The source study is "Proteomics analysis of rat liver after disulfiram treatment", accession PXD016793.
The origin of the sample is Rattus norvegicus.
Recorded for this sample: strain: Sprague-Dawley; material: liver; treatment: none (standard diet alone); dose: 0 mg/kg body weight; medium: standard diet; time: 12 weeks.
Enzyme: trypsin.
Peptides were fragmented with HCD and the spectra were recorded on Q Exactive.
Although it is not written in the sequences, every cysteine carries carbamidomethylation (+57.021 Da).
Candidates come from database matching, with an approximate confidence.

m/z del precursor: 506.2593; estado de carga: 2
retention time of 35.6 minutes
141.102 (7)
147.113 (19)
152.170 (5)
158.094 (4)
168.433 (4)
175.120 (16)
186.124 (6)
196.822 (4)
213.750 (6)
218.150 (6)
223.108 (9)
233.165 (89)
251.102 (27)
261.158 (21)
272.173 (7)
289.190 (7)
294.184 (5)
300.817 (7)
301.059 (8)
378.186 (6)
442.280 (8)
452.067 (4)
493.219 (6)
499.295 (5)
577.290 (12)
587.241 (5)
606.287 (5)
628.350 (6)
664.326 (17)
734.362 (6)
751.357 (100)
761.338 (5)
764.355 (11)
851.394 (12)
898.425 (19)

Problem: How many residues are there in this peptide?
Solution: The peptide is 10 residues long.

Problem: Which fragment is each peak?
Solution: 147.11 = y1 | 218.15 = y2 | 233.17 = a2 | 261.16 = b2 | 289.19 = y3 | 577.29 = y6 | 664.33 = y7 | 751.36 = y8 | 898.43 = y9

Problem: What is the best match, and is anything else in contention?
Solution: LFSSSSNAAK
Certainty: confident

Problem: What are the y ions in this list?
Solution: y1, y2, y3, y6, y7, y8 and y9.